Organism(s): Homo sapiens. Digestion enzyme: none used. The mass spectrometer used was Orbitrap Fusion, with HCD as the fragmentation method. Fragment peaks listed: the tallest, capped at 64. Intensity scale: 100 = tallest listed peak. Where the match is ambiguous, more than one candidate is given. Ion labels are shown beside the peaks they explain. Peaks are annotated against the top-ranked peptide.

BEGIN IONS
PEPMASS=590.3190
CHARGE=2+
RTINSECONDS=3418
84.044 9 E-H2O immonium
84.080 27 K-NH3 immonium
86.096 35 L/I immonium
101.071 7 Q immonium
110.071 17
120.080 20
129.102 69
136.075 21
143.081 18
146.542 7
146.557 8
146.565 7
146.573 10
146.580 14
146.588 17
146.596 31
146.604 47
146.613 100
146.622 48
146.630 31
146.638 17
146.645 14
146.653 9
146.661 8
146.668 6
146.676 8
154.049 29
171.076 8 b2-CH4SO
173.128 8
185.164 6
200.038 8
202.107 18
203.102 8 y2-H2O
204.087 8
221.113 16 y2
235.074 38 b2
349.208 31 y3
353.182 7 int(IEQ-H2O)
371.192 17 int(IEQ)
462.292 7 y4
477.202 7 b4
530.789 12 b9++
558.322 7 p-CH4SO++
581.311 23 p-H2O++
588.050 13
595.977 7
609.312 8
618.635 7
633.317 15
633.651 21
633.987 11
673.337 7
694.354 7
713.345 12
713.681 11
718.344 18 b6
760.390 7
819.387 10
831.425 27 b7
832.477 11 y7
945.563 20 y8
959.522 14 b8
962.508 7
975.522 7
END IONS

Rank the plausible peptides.
1. SM[+15.9949]IEQLIKTT, confident